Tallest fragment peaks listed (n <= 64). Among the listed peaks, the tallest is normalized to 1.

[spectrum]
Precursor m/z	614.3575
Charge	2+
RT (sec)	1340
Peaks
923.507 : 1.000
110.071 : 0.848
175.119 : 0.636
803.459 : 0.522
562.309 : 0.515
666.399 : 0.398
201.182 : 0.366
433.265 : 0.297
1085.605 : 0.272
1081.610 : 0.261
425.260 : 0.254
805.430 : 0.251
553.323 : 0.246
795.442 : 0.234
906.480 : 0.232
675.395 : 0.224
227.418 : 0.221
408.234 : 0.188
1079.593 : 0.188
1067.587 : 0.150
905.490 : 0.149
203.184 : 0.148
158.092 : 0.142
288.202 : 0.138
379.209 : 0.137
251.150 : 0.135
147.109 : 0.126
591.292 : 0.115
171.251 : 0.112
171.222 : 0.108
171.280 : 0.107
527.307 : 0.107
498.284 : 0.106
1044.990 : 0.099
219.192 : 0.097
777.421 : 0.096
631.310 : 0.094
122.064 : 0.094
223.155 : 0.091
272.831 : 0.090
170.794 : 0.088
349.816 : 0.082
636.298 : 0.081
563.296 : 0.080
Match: [iTRAQ8plex]-QEIQHLR
Confidence: medium
Other contenders: [iTRAQ8plex]-QELQHIR [very low]
Peaks accounted for, taking the likeliest candidate: y1 at 175.119, y2 at 288.202, y3 at 425.260, y4 at 553.323, y5 at 666.399, y6 at 795.442, b1 at 433.265, b2 at 562.309, b3 at 675.395, b4 at 803.459, b6(2+) at 527.307, y1-NH3 at 158.092, y3-NH3 at 408.234, y6-H2O at 777.421, b5-NH3 at 923.507, internal-HL-CO at 223.155, internal-HL at 251.150, internal-IQH at 379.209, immonium H at 110.071

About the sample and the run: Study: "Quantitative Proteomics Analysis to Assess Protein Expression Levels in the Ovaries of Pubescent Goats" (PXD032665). The biological source of the sample is Capra hircus. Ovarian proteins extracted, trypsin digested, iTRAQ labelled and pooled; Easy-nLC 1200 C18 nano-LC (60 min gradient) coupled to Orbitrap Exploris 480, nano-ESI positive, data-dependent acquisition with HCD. Recorded for this sample: strain: Anhui white goat; material: ovary; itraq mix: prepubertal and pubertal ovaries. The proteins had been digested by trypsin.